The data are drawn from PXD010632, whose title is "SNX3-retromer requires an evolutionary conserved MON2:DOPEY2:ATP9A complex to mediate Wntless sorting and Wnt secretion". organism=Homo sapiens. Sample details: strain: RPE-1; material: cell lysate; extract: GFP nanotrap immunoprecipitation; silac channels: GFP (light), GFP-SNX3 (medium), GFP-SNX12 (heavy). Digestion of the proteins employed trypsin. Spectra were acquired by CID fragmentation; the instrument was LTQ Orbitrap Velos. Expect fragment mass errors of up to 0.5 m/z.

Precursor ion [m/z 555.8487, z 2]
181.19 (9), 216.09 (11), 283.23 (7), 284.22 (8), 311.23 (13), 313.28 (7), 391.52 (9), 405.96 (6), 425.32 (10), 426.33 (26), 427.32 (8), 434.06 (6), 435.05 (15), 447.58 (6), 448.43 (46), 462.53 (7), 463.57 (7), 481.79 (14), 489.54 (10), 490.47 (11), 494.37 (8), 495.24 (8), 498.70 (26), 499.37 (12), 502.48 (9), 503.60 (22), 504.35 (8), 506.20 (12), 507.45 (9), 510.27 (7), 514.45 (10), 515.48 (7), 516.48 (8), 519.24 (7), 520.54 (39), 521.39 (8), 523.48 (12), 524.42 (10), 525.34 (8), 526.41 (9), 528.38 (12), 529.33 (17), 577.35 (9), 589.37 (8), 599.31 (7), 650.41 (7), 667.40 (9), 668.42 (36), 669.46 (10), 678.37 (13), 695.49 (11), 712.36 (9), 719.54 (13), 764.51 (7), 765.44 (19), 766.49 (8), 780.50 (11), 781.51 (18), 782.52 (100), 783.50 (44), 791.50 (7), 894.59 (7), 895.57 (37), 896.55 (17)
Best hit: NTINEIIK(+4)R(+6)
Est. probability: 0.99
Molecular formula: C41[13C]6H81[2H]4N15O15; Calculated mass: 1109.6802 Da; Error: +2.4 ppm; Intensity explained: 47%; Cleavages seen: 6 of 8; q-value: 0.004; Source protein: Lysophosphatidylcholine acyltransferase 2 (LPCAT2, Q7L5N7); Position in protein: 197-205; Protein's organism: Homo sapiens; Order not shown by the fragments: N1-T2, E5-I6
Fragment ions:
* 181.19 = y1
* 216.09 = b2
* 311.23 = b3-18
* 313.28 = y2
* 426.33 = y3
* 427.32 = y3 M+1
* 448.43 = y7^2
* 650.41 = y5-18
* 667.40 = b6-18
* 668.42 = y5
* 669.46 = y5 M+1
* 764.51 = y6-18
* 765.44 = y6-17
* 766.49 = y6-17 M+1
* 780.50 = b7-18
* 782.52 = y6
* 783.50 = y6 M+1
* 895.57 = y7
* 896.55 = y7 M+1